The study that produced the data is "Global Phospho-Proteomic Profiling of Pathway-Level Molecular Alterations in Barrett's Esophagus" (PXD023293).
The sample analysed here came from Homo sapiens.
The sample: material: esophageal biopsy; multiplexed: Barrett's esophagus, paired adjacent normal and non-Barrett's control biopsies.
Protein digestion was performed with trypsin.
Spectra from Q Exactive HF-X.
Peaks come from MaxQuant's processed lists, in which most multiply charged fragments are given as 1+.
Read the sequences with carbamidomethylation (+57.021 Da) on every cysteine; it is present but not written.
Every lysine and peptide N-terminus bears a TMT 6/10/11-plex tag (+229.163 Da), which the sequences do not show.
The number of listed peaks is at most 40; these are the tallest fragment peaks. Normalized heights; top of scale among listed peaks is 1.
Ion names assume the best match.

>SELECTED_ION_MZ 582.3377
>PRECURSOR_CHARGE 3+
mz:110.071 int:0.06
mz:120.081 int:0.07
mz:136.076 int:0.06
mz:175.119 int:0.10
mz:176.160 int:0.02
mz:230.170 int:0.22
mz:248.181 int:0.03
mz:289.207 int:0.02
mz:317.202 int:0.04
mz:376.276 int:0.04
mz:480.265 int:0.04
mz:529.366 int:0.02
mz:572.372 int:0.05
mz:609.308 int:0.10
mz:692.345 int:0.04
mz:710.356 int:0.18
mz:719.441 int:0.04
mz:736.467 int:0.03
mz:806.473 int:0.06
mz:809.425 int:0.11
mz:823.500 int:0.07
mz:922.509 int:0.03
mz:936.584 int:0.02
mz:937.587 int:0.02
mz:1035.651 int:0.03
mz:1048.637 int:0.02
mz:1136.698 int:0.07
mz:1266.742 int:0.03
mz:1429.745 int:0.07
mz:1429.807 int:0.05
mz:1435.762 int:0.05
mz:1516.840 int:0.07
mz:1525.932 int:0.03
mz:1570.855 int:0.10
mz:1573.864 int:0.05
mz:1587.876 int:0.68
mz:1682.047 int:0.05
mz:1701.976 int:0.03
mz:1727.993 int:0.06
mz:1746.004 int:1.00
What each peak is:
mz,ion
120.08,immonium F
136.08,immonium Y
175.12,y1+
230.17,whole tag
289.21,a1+
317.20,b1+
480.27,b2+
572.37,y3-NH3+
609.31,b3+
692.35,b4-H2O+
710.36,b4+
719.44,y4-NH3+
736.47,y4+
806.47,y5-NH3+
809.43,b5+
823.50,y5+
922.51,b6+
936.58,y6+
1035.65,y7+
1136.70,y8+
Proposed sequence: SYETVLSFGKR
Reliability: 0.99
Modifications: only the fixed ones | Elemental formula: C74[13C]8H131N17[15N]2O22 | Bond coverage: 8 of 10 | Protein match: Receptor expression-enhancing protein 4 (REEP4, Q9H6H4) | Location: 114-124 | Observed mass: 1743.991 Da | Order taken from the database: F8-K10